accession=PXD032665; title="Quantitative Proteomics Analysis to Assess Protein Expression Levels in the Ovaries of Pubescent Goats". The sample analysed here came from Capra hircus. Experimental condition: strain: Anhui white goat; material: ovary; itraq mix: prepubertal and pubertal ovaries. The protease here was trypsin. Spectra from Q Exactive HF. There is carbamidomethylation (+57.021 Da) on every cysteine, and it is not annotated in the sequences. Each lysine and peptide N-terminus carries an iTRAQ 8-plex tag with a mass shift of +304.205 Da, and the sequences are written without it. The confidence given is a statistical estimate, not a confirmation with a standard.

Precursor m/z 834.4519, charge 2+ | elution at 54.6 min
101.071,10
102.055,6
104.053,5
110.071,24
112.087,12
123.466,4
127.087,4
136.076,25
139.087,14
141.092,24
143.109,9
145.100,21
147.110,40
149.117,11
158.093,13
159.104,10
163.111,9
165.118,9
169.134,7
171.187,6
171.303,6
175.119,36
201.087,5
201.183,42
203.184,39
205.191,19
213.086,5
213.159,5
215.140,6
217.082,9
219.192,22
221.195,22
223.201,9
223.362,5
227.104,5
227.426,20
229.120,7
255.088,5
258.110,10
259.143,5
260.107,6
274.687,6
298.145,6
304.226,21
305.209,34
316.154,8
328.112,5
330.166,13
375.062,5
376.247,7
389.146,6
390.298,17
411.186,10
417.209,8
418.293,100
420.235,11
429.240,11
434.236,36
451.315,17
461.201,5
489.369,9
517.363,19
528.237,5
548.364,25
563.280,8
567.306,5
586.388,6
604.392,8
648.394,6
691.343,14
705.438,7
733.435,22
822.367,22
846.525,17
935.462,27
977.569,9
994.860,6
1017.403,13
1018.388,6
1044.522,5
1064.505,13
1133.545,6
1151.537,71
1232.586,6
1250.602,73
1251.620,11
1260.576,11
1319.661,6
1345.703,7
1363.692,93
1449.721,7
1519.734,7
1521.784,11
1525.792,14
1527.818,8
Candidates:
- LVSEIMQETGTR 99%
PTMs: only the fixed ones; Molecular formula: C63[13C]7H122N19[15N]O24S; Monoisotopic mass: 1666.8867 Da; Intensity explained: 41%; Cleavages seen: 9 of 11
Peak annotations:
175.119 y1
434.236 y4
563.280 y5
691.343 y6
822.367 y7
935.462 y8
1064.505 y9
1151.537 y10
1250.602 y11
418.293 b1
517.363 b2
604.392 b3
733.435 b4
846.525 b5
977.569 b6
158.093 y1-NH3
259.143 y2-NH3
417.209 y4-NH3
1133.545 y10-H2O
1232.586 y11-H2O
586.388 b3-H2O
390.298 a1
489.369 a2
330.166 SEI internal
389.146 MQE internal
101.071 Imm-Q
102.055 Imm-E
104.053 Imm-M
112.087 Imm-R-NH3